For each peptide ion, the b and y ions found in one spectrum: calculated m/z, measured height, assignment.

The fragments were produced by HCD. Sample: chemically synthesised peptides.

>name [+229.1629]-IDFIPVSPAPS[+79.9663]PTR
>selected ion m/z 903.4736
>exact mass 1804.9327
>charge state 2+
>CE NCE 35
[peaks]
m/z: 175.1190; Int: 35 [y1]
m/z: 343.2543; Int: 44 [b1]
m/z: 373.2194; Int: 50 [y3]
m/z: 458.2812; Int: 100 [b2]
m/z: 605.3496; Int: 85 [b3]
m/z: 637.2705; Int: 9 [y5]
m/z: 718.4337; Int: 97 [b4]
m/z: 914.5549; Int: 13 [b6]
m/z: 1001.5869; Int: 17 [b7]
m/z: 1088.5135; Int: 12 [y10]
m/z: 1169.6768; Int: 17 [b9]

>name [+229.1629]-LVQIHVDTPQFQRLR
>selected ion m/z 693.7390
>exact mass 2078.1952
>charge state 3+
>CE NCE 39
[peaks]
m/z: 175.1190; Int: 25 [y1]
m/z: 288.2030; Int: 8 [y2]
m/z: 343.2543; Int: 30 [b1]
m/z: 410.7657; Int: 12 [b5²⁺]
m/z: 442.3227; Int: 40 [b2]
m/z: 444.3041; Int: 2 [y3]
m/z: 460.3000; Int: 2 [b6²⁺]
m/z: 472.7749; Int: 12 [y7²⁺]
m/z: 517.8134; Int: 11 [b7²⁺]
m/z: 523.2987; Int: 21 [y8²⁺]
m/z: 568.3373; Int: 2 [b8²⁺]
m/z: 570.3813; Int: 100 [b3]
m/z: 630.3464; Int: 2 [y10²⁺]
m/z: 683.4653; Int: 55 [b4]
m/z: 698.8759; Int: 2 [y11²⁺]
m/z: 719.4311; Int: 3 [y5]
m/z: 754.4271; Int: 1 [b11²⁺]
m/z: 755.4178; Int: 3 [y12²⁺]
m/z: 820.5242; Int: 7 [b5]
m/z: 847.4897; Int: 2 [y6]
m/z: 868.9814; Int: 2 [y14²⁺]
m/z: 896.5070; Int: 1 [b13²⁺]
m/z: 944.5425; Int: 11 [y7]
m/z: 953.0490; Int: 2 [b14²⁺]
m/z: 1034.6196; Int: 6 [b7]
m/z: 1045.5901; Int: 11 [y8]
m/z: 1160.6171; Int: 5 [y9]
m/z: 1259.6855; Int: 2 [y10]
m/z: 1396.7444; Int: 3 [y11]

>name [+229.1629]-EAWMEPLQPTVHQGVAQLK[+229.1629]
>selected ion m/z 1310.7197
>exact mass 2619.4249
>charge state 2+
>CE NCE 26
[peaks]
m/z: 359.2128; Int: 9 [b1]
m/z: 376.2757; Int: 11 [y1]
m/z: 430.2499; Int: 9 [b2]
m/z: 489.3598; Int: 6 [y2]
m/z: 616.3292; Int: 13 [b3]
m/z: 688.4555; Int: 12 [y4]
m/z: 747.3697; Int: 23 [b4]
m/z: 844.5453; Int: 21 [y6]
m/z: 873.0172; Int: 16 [y14²⁺]
m/z: 876.4123; Int: 100 [b5]
m/z: 972.6039; Int: 17 [y7]
m/z: 1003.0587; Int: 8 [y16²⁺]
m/z: 1066.5435; Int: 11 [b17²⁺]
m/z: 1086.5492; Int: 22 [b7]
m/z: 1096.0984; Int: 10 [y17²⁺]
m/z: 1109.6628; Int: 44 [y8]
m/z: 1123.0854; Int: 22 [b18²⁺]
m/z: 1131.6169; Int: 21 [y18²⁺]
m/z: 1208.7313; Int: 7 [y9]
m/z: 1214.6077; Int: 90 [b8]
m/z: 1406.8317; Int: 95 [y11]
m/z: 1412.7081; Int: 7 [b10]
m/z: 1511.7766; Int: 25 [b11]
m/z: 1534.8903; Int: 9 [y12]
m/z: 1648.8354; Int: 9 [b12]
m/z: 1745.0271; Int: 57 [y14]
m/z: 1874.0697; Int: 13 [y15]

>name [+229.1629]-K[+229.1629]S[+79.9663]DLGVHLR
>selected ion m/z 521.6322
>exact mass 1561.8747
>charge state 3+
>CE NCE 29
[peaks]
m/z: 175.1190; Int: 33 [y1]
m/z: 288.2030; Int: 6 [y2]
m/z: 294.2177; Int: 14 [b1²⁺]
m/z: 377.7169; Int: 32 [b2²⁺]
m/z: 425.2619; Int: 6 [y3]
m/z: 435.2303; Int: 100 [b3²⁺]
m/z: 491.7724; Int: 23 [b4²⁺]
m/z: 520.2831; Int: 4 [b5²⁺]
m/z: 524.3303; Int: 4 [y4]
m/z: 569.8173; Int: 9 [b6²⁺]
m/z: 581.3518; Int: 20 [y5]
m/z: 638.3467; Int: 25 [b7²⁺]
m/z: 694.4359; Int: 48 [y6]
m/z: 694.8888; Int: 12 [b8²⁺]
m/z: 809.4628; Int: 18 [y7]